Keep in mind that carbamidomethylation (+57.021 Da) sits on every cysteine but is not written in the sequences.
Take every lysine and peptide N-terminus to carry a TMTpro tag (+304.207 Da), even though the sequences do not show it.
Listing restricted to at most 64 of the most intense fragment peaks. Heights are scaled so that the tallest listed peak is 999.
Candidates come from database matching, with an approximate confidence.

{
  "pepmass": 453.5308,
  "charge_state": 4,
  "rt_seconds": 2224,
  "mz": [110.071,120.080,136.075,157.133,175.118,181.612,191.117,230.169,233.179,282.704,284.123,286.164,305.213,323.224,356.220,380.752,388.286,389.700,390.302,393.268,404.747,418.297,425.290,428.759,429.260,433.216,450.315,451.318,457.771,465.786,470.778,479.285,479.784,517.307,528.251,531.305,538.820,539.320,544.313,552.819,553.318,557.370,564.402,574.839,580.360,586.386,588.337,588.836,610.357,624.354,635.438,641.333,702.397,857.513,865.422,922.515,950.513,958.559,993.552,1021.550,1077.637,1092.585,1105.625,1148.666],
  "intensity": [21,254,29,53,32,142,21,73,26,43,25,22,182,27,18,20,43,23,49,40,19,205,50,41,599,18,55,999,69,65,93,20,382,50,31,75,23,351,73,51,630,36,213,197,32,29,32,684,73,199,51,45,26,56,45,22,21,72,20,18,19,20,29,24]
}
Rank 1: RIPADTFAALK, near certain, 98%
Formula: C71[13C]14H141N17[15N]4O21
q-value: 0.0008
Organism: Homo sapiens
Measured neutral mass: 1810.094 Da
Residues whose order the peaks leave open: R1-D5
Labelled peaks:
| m/z | ion |
|---|---|
| 451.318 | y1 |
| 588.836 | b8++ |
| 553.318 | b7++ |
| 429.260 | b5++ |
| 479.784 | b6++ |
| 120.080 | imm F |
| 564.402 | y2 |
| 624.354 | b9++ |
| 305.213 | whole tag |
| 470.778 | b6-H2O++ |
| 544.313 | b7-H2O++ |
| 610.357 | y9-H2O++ |
| 958.559 | b6 |
| 857.513 | b5 |
| 635.438 | y3 |
| 282.704 | y2++ |
| 557.370 | b2-NH3 |
| 1105.625 | b7 |
| 284.123 | internal-PAD |
| 1077.637 | a7 |

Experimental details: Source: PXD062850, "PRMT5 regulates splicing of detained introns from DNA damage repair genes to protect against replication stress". The specimen is from Homo sapiens. The sample: material: Merkel cell carcinoma cells. Proteolysis was carried out with trypsin. Instrument and fragmentation method: Orbitrap Eclipse, HCD.